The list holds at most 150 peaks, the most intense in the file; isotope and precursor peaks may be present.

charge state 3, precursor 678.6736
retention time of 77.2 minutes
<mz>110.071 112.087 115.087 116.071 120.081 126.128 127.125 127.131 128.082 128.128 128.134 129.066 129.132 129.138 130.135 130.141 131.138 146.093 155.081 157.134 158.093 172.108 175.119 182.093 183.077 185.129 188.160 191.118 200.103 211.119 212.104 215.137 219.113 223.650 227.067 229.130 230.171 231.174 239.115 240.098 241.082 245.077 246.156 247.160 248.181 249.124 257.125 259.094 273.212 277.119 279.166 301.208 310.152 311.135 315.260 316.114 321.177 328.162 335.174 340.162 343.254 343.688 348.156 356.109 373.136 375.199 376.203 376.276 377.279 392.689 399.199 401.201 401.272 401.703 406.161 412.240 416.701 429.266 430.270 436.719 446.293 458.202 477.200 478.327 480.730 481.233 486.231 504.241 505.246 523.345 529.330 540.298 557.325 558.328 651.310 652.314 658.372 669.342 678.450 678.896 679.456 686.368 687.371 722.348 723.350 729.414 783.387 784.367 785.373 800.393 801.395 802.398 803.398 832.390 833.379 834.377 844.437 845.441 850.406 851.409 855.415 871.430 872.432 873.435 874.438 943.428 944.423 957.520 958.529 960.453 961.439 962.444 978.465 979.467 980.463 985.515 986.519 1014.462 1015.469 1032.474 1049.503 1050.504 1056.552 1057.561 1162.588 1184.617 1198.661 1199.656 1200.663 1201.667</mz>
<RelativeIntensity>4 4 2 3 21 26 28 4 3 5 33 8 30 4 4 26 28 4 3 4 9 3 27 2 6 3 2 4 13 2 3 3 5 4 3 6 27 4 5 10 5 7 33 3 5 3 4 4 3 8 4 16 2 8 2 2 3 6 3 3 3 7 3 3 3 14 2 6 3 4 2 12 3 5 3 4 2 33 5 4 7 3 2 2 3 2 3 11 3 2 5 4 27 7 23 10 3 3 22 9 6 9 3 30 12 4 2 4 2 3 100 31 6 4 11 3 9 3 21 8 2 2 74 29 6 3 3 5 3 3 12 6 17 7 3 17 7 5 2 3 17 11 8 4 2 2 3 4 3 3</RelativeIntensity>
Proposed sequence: (+229.16)-AQQEDALAQQAFEEAR 99%
Precursor mass error: -1.3 ppm; Matched intensity: 83%; Bond coverage: 15 of 15; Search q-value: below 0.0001; Protein match: Core-binding factor subunit beta (CBFB, Q13951); Protein's organism: Homo sapiens; Residues whose order the peaks leave open: none
Peak labels:
| m/z | ion |
|---|---|
| 112.087 | imm(R-NH3) |
| 120.081 | imm(F) |
| 126.128 | tag reporter |
| 127.125 | tag reporter |
| 127.131 | tag reporter |
| 128.128 | tag reporter |
| 128.134 | tag reporter |
| 129.132 | tag reporter |
| 129.138 | tag reporter |
| 130.135 | tag reporter |
| 130.141 | tag reporter |
| 131.138 | tag reporter |
| 157.134 | int(AL-CO) |
| 158.093 | y1-NH3 |
| 172.108 | int(AQ-CO) |
| 175.119 | y1 |
| 185.129 | int(AL) |
| 191.118 | int(AF-CO) |
| 200.103 | int(AQ) |
| 219.113 | int(AF) |
| 227.067 | int(ED-H2O) |
| 229.130 | y2-NH3 |
| 230.171 | tag ion |
| 231.174 | tag ion+i |
| 241.082 | int(EE-H2O) |
| 245.077 | int(ED) |
| 246.156 | y2 |
| 247.160 | y2+i |
| 249.124 | int(FE-CO) |
| 257.125 | int(QQ) |
| 259.094 | int(EE) |
| 273.212 | a1 |
| 277.119 | int(FE) |
| 301.208 | b1 |
| 316.114 | int(EDA) |
| 328.162 | int(AQQ) |
| 348.156 | int(AFE) |
| 373.136 | int(QED) |
| 375.199 | y3 |
| 376.203 | y3+i |
| 399.199 | int(AQQA) |
| 401.272 | a2 |
| 406.161 | int(FEE) |
| 412.240 | b2-NH3 |
| 416.701 | y7-H2O²⁺ |
| 429.266 | b2 |
| 430.270 | b2+i |
| 477.200 | int(AFEE) |
| 480.730 | y8-H2O²⁺ |
| 481.233 | y8-H2O²⁺+i |
| 486.231 | y4-H2O |
| 504.241 | y4 |
| 505.246 | y4+i |
| 529.330 | a3 |
| 540.298 | b3-NH3 |
| 557.325 | b3 |
| 558.328 | b3+i |
| 651.310 | y5 |
| 652.314 | y5+i |
| 658.372 | a4 |
| 669.342 | b4-NH3 |
| 686.368 | b4 |
| 687.371 | b4+i |
| 722.348 | y6 |
| 723.350 | y6+i |
| 783.387 | b5-H2O |
| 784.367 | b5-NH3 |
| 785.373 | b5-NH3+i |
| 801.395 | b5 |
| 802.398 | b5+i |
| 803.398 | b5+2i |
| 832.390 | y7-H2O |
| 833.379 | y7-NH3 |
| 834.377 | y7-NH3+i |
| 844.437 | a6 |
| 845.441 | a6+i |
| 850.406 | y7 |
| 851.409 | y7+i |
| 872.432 | b6 |
| 873.435 | b6+i |
| 874.438 | b6+2i |
| 957.520 | a7 |
| 958.529 | a7+i |
| 960.453 | y8-H2O |
| 961.439 | y8-NH3 |
| 962.444 | y8-NH3+i |
| 978.465 | y8 |
| 979.467 | y8+i |
| 980.463 | y8+2i |
| 985.515 | b7 |
| 986.519 | b7+i |
| 1032.474 | y9-NH3 |
| 1049.503 | y9 |
| 1050.504 | y9+i |
| 1056.552 | b8 |
| 1057.561 | b8+i |
| 1162.588 | y10 |
| 1184.617 | b9 |

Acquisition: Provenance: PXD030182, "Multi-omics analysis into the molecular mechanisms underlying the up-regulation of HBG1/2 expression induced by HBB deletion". Taxonomy: Homo sapiens. FASP trypsin digestion, 6-plex TMT labelling, HPLC peptide fractionation, TiO2 phosphopeptide enrichment; nano-LC (EASY-nLC 1000) C18 gradient with formic acid/acetonitrile, Orbitrap Exploris 480, DDA top-15 HCD. Conditions of this sample: strain: HUDEP2; material: cells; mixed conditions: wild type and HBB knockout. Digest: trypsin. Ion dissociation was performed by HCD.